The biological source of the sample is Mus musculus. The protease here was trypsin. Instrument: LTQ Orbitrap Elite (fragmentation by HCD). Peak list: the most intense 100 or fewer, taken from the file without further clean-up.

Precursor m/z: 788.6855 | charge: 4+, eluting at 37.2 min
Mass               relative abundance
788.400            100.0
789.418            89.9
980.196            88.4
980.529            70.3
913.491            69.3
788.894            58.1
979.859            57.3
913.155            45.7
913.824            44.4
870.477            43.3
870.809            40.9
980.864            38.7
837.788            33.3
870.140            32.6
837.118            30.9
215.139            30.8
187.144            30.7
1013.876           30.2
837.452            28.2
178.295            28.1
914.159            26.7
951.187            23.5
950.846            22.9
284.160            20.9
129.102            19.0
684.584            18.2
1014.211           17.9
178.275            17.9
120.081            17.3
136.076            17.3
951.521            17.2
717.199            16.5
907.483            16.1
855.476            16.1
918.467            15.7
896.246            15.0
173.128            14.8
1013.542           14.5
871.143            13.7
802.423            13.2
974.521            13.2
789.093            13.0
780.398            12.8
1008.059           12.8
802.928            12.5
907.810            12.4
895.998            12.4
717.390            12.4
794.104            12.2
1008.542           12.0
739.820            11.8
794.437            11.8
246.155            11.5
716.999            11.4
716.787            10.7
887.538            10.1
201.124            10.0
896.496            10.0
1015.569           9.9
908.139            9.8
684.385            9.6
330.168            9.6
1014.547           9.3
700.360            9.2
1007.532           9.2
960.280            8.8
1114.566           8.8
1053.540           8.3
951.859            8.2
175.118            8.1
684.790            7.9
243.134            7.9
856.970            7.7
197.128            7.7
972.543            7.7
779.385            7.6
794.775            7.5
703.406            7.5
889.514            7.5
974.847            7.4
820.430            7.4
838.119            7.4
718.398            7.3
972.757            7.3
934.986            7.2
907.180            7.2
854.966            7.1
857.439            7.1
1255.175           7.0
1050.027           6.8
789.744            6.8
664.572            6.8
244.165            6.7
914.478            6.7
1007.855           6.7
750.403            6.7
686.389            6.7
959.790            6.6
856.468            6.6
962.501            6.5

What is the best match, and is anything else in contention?
ITSLEVENQNLRGVVQDLQQAISKLEAR (prob. 0.99)

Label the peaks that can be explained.
175.118 -> y(1) | 187.144 -> a(2) | 197.128 -> b(2)-H2O | 215.139 -> b(2) | 246.155 -> y(2) | 284.160 -> b(3)-H2O | 330.168 -> int(SLE) | 686.389 -> y(12)++ | 703.406 -> y(6) | 750.403 -> y(13)++ | 794.104 -> y(21)+++ | 794.437 -> y(21)+++ isotope | 794.775 -> y(21)+++ 2nd isotope | 837.118 -> y(22)+++ | 837.452 -> y(22)+++ isotope | 837.788 -> y(22)+++ 2nd isotope | 838.119 -> y(22)+++ 3rd isotope | 870.140 -> y(23)+++ | 870.477 -> y(23)+++ isotope | 870.809 -> y(23)+++ 2nd isotope | 871.143 -> y(23)+++ 3rd isotope | 887.538 -> y(8) | 913.155 -> y(24)+++ | 913.491 -> y(24)+++ isotope | 913.824 -> y(24)+++ 2nd isotope | 914.159 -> y(24)+++ 3rd isotope | 950.846 -> y(25)+++ | 951.187 -> y(25)+++ isotope | 951.521 -> y(25)+++ 2nd isotope | 951.859 -> y(25)+++ 3rd isotope | 979.859 -> y(26)+++ | 980.196 -> y(26)+++ isotope | 980.529 -> y(26)+++ 2nd isotope | 980.864 -> y(26)+++ 3rd isotope | 1013.542 -> y(27)+++ | 1013.876 -> y(27)+++ isotope | 1014.211 -> y(27)+++ 2nd isotope | 1014.547 -> y(27)+++ 3rd isotope | 1255.175 -> y(22)++

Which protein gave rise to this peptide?
Elongation factor 1-delta (Eef1d, P57776), residues 84 to 111.

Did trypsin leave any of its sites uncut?
2 altogether: after R12 and K24.

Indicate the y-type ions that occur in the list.
y1, y2, y6, y8, y12, y13, y21, y22, y23, y24, y25, y26 and y27.